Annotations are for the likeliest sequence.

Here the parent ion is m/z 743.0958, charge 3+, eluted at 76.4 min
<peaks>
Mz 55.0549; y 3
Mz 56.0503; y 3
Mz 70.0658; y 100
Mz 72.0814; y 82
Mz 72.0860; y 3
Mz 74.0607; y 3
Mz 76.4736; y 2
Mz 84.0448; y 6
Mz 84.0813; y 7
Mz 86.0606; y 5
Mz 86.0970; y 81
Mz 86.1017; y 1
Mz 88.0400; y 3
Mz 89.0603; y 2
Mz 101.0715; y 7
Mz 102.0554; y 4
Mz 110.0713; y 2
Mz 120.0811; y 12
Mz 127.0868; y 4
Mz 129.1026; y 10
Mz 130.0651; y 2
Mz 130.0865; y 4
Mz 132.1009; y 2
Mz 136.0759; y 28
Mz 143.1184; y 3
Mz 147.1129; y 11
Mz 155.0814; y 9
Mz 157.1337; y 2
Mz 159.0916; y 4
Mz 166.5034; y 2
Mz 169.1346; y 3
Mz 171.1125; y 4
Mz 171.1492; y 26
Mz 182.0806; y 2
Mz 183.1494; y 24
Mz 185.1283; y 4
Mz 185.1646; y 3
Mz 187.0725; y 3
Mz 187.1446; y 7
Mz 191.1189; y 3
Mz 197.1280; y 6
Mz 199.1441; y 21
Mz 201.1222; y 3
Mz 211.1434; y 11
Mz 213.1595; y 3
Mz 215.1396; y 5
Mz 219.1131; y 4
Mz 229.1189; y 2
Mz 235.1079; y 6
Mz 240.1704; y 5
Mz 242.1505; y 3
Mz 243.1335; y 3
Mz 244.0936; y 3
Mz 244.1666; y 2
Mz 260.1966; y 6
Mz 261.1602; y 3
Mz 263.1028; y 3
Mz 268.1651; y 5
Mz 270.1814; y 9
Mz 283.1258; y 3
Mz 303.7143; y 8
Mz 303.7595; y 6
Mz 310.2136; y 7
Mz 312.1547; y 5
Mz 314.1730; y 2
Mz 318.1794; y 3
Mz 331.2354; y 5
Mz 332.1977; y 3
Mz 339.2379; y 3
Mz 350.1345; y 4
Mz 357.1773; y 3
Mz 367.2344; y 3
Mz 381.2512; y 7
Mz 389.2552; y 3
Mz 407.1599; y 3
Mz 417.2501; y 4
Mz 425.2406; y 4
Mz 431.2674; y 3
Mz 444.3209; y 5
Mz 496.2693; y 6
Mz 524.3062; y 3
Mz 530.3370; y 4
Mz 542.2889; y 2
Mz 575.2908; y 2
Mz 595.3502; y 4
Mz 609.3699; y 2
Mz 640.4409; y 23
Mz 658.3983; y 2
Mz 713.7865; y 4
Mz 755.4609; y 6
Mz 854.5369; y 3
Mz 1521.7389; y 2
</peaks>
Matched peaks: immonium P (70.0658), immonium V (72.0814), y1^2+ (74.0607), immonium Q-17 (84.0448), immonium K-17 (84.0813), immonium L/I (86.0970), immonium D (88.0400), immonium Q (101.0715), immonium F (120.0811), int(GP-28) (127.0868), y1-18 (129.1026), y1-17 (130.0865), immonium Y (136.0759), int(VA-28) (143.1184), y1 (147.1129), int(GP) (155.0814), int(LA-28) (157.1337), int(PV-28) (169.1346), int(VA) (171.1125), a2 (171.1492), int(PI-28) (183.1494), int(LA) (185.1283), int(IV-28) (185.1646), int(AF-28) (191.1189), int(PV) (197.1280), b2 (199.1441), int(PI) (211.1434), int(IV) (213.1595), int(AF) (219.1131), int(YA) (235.1079), int(LQ) (242.1505), int(QD) (244.0936), y2 (260.1966), int(FL) (261.1602), int(GPI) (268.1651), b3 (270.1814), int(PIV) (310.2136), int(VDP) (312.1547), int(VVD) (314.1730), int(VAF) (318.1794), y3 (331.2354), int(AFL) (332.1977), int(DYA) (350.1345), int(LQD) (357.1773), int(GPIV) (367.2344), int(PVLA) (381.2512), a4 (389.2552), int(QDY) (407.1599), b4 (417.2501), int(DPVL) (425.2406), int(VAFL) (431.2674), y4 (444.3209), int(PIVVD) (524.3062), b5 (530.3370), y6 (640.4409), b6 (658.3983), y7 (755.4609), y8 (854.5369)
Interpretation: VVAFLQDYAGPIVVDPVLALK
Probability correct: 0.99
Chemical formula: C107H171N23O28
Mass error: -0.4 ppm
Intensity explained: 84%
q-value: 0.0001

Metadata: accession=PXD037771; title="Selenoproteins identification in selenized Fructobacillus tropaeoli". Sample: Fructobacillus tropaeoli. Experimental condition: strain: CRL 2034; material: cell-free extract; medium: MRSf; time: 24 h growth; extract: size-exclusion chromatography selenium peak fraction, trypsin digest. The proteins underwent trypsin digestion. Tandem mass spectra were obtained on Q Exactive HF by means of HCD fragmentation.